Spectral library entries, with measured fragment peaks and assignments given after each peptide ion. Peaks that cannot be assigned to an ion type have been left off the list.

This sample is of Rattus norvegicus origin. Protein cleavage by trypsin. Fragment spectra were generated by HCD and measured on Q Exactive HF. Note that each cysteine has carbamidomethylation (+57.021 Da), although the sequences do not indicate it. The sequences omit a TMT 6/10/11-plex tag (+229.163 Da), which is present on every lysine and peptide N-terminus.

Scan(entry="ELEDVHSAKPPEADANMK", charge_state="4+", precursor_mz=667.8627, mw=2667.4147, m_z=[110.072, 230.171, 237.135, 376.276, 476.751, 489.947, 507.318, 516.334, 520.266, 601.306, 618.672, 621.360, 651.695, 663.358, 663.609, 663.862, 692.401, 716.367, 734.416, 779.938, 815.442, 858.973, 1201.611], rel_int=[68, 49, 15, 39, 18, 20, 15, 14, 12, 33, 17, 18, 15, 17, 18, 17, 16, 100, 34, 14, 58, 56, 22], ann=["H immonium", "tag ion", "internal-VH", "y1", "b6^2", "b9^3", "y2", "internal-SAK", "b7^2", "y9^2", "y13^3", "y3", "y14^3", "parent-18^4", "parent-17^4", "parent-17^4 13C", "y4", "b4", "b9^2", "y10^2", "b5", "y12^2", "y9"])
Match probability: 99%

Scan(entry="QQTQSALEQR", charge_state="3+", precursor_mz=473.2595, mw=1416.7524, m_z=[102.056, 112.088, 158.093, 175.119, 230.171, 285.167, 303.178, 358.232, 432.222, 486.292, 545.308, 616.342, 703.378], rel_int=[7, 18, 19, 100, 33, 9, 9, 12, 9, 13, 12, 10, 20], ann=["E immonium", "R-17 immonium", "y1-17", "y1", "tag ion", "y2-18", "y2", "b1", "y3", "b2", "y4", "y5", "y6"])
Match probability: 99%

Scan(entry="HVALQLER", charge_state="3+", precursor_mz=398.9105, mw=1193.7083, m_z=[101.071, 102.056, 110.072, 175.119, 184.118, 230.171, 233.653, 269.171, 304.163, 339.236, 367.229, 417.246, 466.299, 528.281, 537.336, 545.305, 650.422, 658.390, 729.427], rel_int=[11, 8, 67, 42, 8, 37, 20, 17, 10, 11, 100, 28, 35, 22, 44, 42, 8, 31, 13], ann=["Q immonium", "E immonium", "H immonium", "y1", "b1^2", "tag ion", "b2^2", "b3^2", "y2", "a1", "b1", "y3", "b2", "y4-17", "b3", "y4", "b4", "y5", "y6"])
Match probability: 99%

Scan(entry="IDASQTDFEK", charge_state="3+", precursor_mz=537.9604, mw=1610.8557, m_z=[101.072, 120.081, 230.171, 315.260, 343.255, 376.276, 458.282, 487.312, 505.319, 529.317, 598.339, 616.352, 652.387, 744.407, 767.414, 868.463, 960.481], rel_int=[7, 30, 97, 61, 100, 54, 15, 7, 29, 19, 12, 21, 23, 11, 7, 6, 10], ann=["Q immonium", "F immonium", "tag ion", "a1", "b1", "y1", "b2", "y2-18", "y2", "b3", "b4-18", "b4", "y3", "b5", "y4", "y5", "b7"])
Match probability: 99%